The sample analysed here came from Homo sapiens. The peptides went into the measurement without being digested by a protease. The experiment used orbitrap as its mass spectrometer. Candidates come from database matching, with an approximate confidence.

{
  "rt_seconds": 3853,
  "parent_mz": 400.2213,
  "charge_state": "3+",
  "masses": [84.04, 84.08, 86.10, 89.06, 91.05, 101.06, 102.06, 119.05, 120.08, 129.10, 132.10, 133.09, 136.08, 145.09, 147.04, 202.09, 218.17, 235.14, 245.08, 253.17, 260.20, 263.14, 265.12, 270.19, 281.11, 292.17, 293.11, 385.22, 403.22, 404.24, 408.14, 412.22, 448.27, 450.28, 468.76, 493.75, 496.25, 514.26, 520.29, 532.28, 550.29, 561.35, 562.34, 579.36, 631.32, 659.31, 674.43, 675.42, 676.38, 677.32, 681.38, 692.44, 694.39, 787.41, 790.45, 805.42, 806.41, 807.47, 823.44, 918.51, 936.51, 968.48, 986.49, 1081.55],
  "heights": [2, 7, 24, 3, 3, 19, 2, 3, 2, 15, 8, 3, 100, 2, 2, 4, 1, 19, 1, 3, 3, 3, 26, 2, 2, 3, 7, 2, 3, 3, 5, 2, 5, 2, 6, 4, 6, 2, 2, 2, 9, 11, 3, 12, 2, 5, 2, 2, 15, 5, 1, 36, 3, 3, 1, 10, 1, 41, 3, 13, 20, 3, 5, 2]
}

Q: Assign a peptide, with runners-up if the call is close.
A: {"VYEDLRYKL": "confident"}

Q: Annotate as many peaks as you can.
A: [(84.04, "imm. E-H2O"), (84.08, "imm. K-NH3"), (86.10, "imm. L/I"), (102.06, "imm. E"), (132.10, "y1"), (136.08, "imm. Y"), (235.14, "a2"), (245.08, "internal ED"), (260.20, "y2"), (263.14, "b2"), (265.12, "internal YE-CO"), (270.19, "internal LR"), (292.17, "internal YK"), (293.11, "internal YE"), (385.22, "internal DLR"), (404.24, "y6^2+"), (408.14, "internal YED"), (448.27, "internal RYK"), (468.76, "y7^2+"), (514.26, "internal EDLR"), (550.29, "y8^2+"), (561.35, "y4-H2O"), (579.36, "y4"), (675.42, "y5-NH3"), (692.44, "y5"), (790.45, "y6-NH3"), (807.47, "y6"), (918.51, "y7-H2O"), (936.51, "y7")]

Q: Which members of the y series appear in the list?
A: y1, y2, y4, y5, y6, y7 and y8.

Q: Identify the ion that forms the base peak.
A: The ion at m/z 136.08 is imm. Y, corresponding to the immonium ion of tyrosine.